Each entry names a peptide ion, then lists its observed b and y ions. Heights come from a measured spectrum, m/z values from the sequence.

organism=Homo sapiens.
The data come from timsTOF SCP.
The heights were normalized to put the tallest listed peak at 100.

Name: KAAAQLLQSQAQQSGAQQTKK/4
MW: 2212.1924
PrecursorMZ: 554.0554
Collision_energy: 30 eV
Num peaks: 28
235.640 20 b5++
271.176 17 b3
275.208 28 y2
342.214 39 b4
376.255 25 y3
412.753 37 b8++
456.269 15 b9++
470.272 35 b5
488.265 34 y9++
504.314 26 y4
552.294 28 y10++
583.356 100 b6
587.812 20 y11++
619.846 11 b12++
632.373 35 y5
651.842 22 y12++
695.358 62 y13++
696.440 41 b7
703.410 11 y6
759.387 13 y14++
760.431 26 y7
815.929 20 y15++
824.499 26 b8
847.463 19 y8
975.522 13 y9
1103.580 21 y10
1110.627 6 b11
1174.617 8 y11

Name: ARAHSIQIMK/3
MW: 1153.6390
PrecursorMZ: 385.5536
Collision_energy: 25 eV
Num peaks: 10
299.183 14 b3
318.682 74 b6++
382.712 43 b7++
391.237 40 y3
436.242 100 b4
519.296 8 y4
523.274 29 b5
636.358 49 b6
764.416 55 b7
877.500 33 b8

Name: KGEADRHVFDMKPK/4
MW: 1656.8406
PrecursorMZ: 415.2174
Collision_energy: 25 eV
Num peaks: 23
244.166 43 y2
252.154 69 y4++
315.166 24 b3
329.169 100 b6++
372.261 67 y3
383.202 32 y6++
397.699 92 b7++
447.233 53 b8++
501.230 33 b5
503.301 45 y4
520.767 64 b9++
578.281 62 b10++
618.328 50 y5
643.801 35 b11++
657.331 63 b6
672.348 58 y11++
736.869 40 y12++
765.380 36 y13++
765.396 32 y6
794.390 24 b7
864.465 16 y7
1040.527 49 b9
1286.595 20 b11

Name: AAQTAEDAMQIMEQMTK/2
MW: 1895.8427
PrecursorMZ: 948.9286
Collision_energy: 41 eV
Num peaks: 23
248.160 34 y2
271.140 35 b3
372.188 100 b4
379.201 29 y3
443.225 34 b5
507.260 48 y4
572.267 26 b6
636.302 31 y5
687.294 14 b7
758.332 33 b8
767.343 26 y6
880.427 36 y7
889.372 14 b9
1008.485 24 y8
1017.431 23 b10
1130.515 21 b11
1139.526 32 y9
1210.563 14 y10
1261.555 15 b12
1325.590 24 y11
1390.598 19 b13
1454.632 23 y12
1649.697 19 b15

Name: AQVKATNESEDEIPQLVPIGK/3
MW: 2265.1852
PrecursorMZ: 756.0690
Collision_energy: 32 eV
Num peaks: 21
299.171 21 b3
414.271 97 y4
426.271 75 y8++
427.266 62 b4
482.813 100 y9++
498.303 47 b5
513.340 43 y5
529.759 26 b10++
587.273 57 b11++
626.424 32 y6
651.794 58 b12++
708.336 52 b13++
713.394 44 b7
754.482 21 y7
820.892 90 b15++
842.437 33 b8
851.535 46 y8
926.968 51 b17++
929.469 22 b9
1208.688 17 y11
1415.665 35 b13

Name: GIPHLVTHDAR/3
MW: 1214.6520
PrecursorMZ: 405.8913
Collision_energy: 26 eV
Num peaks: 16
246.156 39 y2
249.625 62 y4++
300.148 47 y5++
349.683 56 y6++
361.183 100 y3
405.224 29 b4
406.225 40 y7++
474.754 59 y8++
498.242 65 y4
523.281 48 y9++
599.290 35 y5
698.358 66 y6
718.425 27 b7
811.442 85 y7
855.484 28 b8
948.501 24 y8

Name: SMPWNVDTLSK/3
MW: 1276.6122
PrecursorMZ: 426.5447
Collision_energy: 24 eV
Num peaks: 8
530.277 100 y9++
563.304 42 y5
595.797 86 y10++
616.255 66 b5
662.372 40 y6
715.323 85 b6
931.398 39 b8
1044.482 70 b9

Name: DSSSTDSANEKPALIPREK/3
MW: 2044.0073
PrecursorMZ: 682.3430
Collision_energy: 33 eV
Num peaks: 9
462.287 100 y8++
529.309 55 y4
683.396 40 y12++
784.426 41 y14++
834.949 77 y15++
878.465 22 y16++
921.981 57 y17++
923.567 78 y8
994.360 34 b10

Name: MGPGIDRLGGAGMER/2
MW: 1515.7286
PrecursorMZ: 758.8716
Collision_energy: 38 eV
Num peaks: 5
563.261 62 y5
620.282 100 y6
677.304 54 y7
727.356 70 b7
790.388 56 y8

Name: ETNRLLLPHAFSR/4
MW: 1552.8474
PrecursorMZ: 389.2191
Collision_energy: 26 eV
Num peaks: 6
357.688 100 y6++
409.219 50 y3
414.230 46 y7++
480.257 72 y4
617.315 55 y5
714.368 43 y6

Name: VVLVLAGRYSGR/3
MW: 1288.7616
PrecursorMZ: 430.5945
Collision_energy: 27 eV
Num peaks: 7
232.140 55 y2
348.183 72 y6++
440.243 46 y8++
489.778 100 y9++
546.320 58 y10++
595.854 74 y11++
879.480 48 y8

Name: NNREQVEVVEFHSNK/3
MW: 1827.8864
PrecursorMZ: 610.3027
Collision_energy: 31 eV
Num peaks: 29
257.622 19 b4++
316.661 48 y5++
321.651 51 b5++
348.188 41 y3
371.186 42 b6++
381.182 33 y6++
430.717 30 y7++
435.707 82 b7++
480.251 38 y8++
485.241 73 b8++
485.247 47 y4
514.237 4 b4
534.775 100 b9++
544.772 44 y9++
599.297 3 b10++
632.315 89 y5
642.295 54 b5
658.336 28 y11++
741.360 52 b12++
741.364 61 b6
761.358 44 y6
784.876 27 b13++
857.929 32 y14++
860.426 31 y7
870.406 56 b7
959.495 28 y8
969.475 31 b8
1068.543 15 b9
1088.537 34 y9

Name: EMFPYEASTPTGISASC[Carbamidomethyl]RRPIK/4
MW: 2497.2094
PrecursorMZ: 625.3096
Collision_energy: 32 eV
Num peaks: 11
261.090 37 b2
408.159 72 b3
622.848 100 y11++
668.275 48 b5
673.372 55 y12++
721.898 87 y13++
772.422 56 y14++
797.317 37 b6
815.938 53 y15++
915.978 71 y17++
997.510 63 y18++